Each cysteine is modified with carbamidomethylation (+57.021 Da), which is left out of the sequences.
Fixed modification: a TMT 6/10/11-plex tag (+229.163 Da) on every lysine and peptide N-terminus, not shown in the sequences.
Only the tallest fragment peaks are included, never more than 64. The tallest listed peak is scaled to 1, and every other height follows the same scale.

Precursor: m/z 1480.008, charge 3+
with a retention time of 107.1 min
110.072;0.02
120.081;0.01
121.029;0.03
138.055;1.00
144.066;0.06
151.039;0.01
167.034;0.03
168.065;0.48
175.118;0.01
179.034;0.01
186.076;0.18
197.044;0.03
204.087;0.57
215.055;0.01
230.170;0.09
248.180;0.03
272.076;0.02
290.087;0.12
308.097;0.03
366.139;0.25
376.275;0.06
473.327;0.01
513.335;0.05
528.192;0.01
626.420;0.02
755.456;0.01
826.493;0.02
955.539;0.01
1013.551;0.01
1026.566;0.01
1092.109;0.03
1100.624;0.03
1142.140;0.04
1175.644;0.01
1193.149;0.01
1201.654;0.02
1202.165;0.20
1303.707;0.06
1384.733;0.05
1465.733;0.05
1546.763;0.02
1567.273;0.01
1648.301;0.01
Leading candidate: GLGFN[+2236.7623]LTELAEAEIHK isolated at M+1, 0.90
Calculated monoisotopic mass: 4435.9928 Da | Explained intensity: 91% | Cleavages seen: 7 of 15 | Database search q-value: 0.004 | Protein's organism: Bos taurus
Annotation:
376.275	y1
513.335	y2
626.420	y3
755.456	y4
826.493	y5
955.539	y6
1026.566	y7
138.055	HexNAc fragment oxonium
144.066	HexNAc fragment oxonium
168.065	HexNAc-2H2O oxonium
186.076	HexNAc-H2O oxonium
204.087	HexNAc oxonium
290.087	NeuGc-H2O oxonium
308.097	NeuGc oxonium
366.139	HexHexNAc oxonium
528.192	Hex2HexNAc oxonium
1100.624	Y0++
1202.165	Y1++
1303.707	Y2++
1384.733	Y3++
1465.733	Y4++
1546.763	Y5++
110.072	imm H
120.081	imm F
230.170	cleaved tag

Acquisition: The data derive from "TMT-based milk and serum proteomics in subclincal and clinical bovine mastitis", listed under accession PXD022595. The sample comes from Bos taurus. Peptides were generated by digestion with trypsin. Instrument = Q Exactive.